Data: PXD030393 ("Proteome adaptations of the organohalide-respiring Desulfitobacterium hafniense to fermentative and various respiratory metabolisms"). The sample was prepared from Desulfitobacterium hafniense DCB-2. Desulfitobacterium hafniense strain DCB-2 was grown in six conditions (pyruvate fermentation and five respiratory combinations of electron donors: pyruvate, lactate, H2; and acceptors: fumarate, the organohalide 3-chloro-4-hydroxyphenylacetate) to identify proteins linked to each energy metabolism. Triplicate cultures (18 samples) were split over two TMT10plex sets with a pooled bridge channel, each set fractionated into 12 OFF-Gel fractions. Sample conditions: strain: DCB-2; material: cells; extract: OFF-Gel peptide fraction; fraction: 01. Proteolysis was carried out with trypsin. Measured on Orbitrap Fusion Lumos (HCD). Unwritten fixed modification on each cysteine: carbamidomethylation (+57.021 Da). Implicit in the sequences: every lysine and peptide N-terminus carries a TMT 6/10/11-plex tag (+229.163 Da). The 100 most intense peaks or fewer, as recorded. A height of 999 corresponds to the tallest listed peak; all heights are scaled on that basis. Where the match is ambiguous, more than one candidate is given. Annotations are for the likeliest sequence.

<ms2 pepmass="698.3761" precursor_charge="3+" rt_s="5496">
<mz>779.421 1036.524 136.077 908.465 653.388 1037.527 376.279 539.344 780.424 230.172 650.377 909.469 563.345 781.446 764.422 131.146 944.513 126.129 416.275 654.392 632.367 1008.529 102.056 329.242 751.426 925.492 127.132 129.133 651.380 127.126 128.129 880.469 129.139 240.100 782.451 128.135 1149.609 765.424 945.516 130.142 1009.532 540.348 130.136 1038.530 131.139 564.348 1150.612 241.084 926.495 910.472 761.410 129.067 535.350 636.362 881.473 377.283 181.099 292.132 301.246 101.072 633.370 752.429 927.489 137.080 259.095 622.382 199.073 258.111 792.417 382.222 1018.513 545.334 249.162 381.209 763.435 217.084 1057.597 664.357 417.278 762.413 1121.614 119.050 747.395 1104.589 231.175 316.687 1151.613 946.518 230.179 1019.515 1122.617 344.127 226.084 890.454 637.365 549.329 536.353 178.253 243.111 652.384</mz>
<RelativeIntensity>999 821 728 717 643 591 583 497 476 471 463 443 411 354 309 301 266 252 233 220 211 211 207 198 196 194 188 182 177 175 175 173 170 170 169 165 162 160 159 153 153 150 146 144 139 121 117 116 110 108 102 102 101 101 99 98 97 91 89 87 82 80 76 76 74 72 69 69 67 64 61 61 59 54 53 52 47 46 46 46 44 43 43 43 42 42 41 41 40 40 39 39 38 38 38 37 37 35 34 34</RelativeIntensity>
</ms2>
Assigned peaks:
- y1, 376.279
- y2, 539.344
- y3, 653.388
- y4, 781.446
- y5, 944.513
- y6, 1057.597
- b1, 329.242
- b2, 416.275
- b3, 563.345
- b4, 650.377
- b5, 779.421
- b6, 908.465
- b7, 1036.524
- b8, 1149.609
- y3-NH3, 636.362
- y4-H2O, 763.435
- y4-NH3, 764.422
- b3-H2O, 545.334
- b4-H2O, 632.367
- b5-H2O, 761.410
- b6-H2O, 890.454
- b7-H2O, 1018.513
- a1, 301.246
- a3, 535.350
- a4, 622.382
- a5, 751.426
- a6, 880.469
- a7, 1008.529
- a8, 1121.614
- internal SE-H2O, 199.073
- internal SE, 217.084
- internal EQ-H2O, 240.100
- internal EE-H2O, 241.084
- internal QN, 243.111
- internal EQ, 258.111
- internal EE, 259.095
- internal YQ, 292.132
- immonium Q, 101.072
- immonium E, 102.056
- immonium Y, 136.077
- tag ion, 230.172
- reporter ion, 126.129
- reporter ion, 127.126
- reporter ion, 127.132
- reporter ion, 128.129
- reporter ion, 128.135
- reporter ion, 129.133
- reporter ion, 129.139
- reporter ion, 130.136
- reporter ion, 130.142
- reporter ion, 131.139
- reporter ion, 131.146
- immonium Y M+1, 137.080
- tag ion M+1, 231.175
- y1 M+1, 377.283
- b2 M+1, 417.278
- a3 M+1, 536.353
- y2 M+1, 540.348
- b3 M+1, 564.348
- b4-H2O M+1, 633.370
- y3-NH3 M+1, 637.365
- b4 M+1, 651.380
- b4 M+2, 652.384
- y3 M+1, 654.392
- a5 M+1, 752.429
- b5-H2O M+1, 762.413
- y4-NH3 M+1, 765.424
- b5 M+1, 780.424
- y4 M+1, 782.451
- a6 M+1, 881.473
- b6 M+1, 909.469
- b6 M+2, 910.472
- y5 M+1, 945.516
- y5 M+2, 946.518
- a7 M+1, 1009.532
- b7-H2O M+1, 1019.515
- b7 M+1, 1037.527
- b7 M+2, 1038.530
- a8 M+1, 1122.617
- b8 M+1, 1150.612
- b8 M+2, 1151.613
Leading candidate: VSFSEEQLYQNYK - 99%
Monoisotopic mass: 2092.0883 Da
Error: +8.7 ppm
Share of listed intensity explained: 93%
Backbone bonds with an ion: 12 of 12
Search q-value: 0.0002
Species: Desulfitobacterium hafniense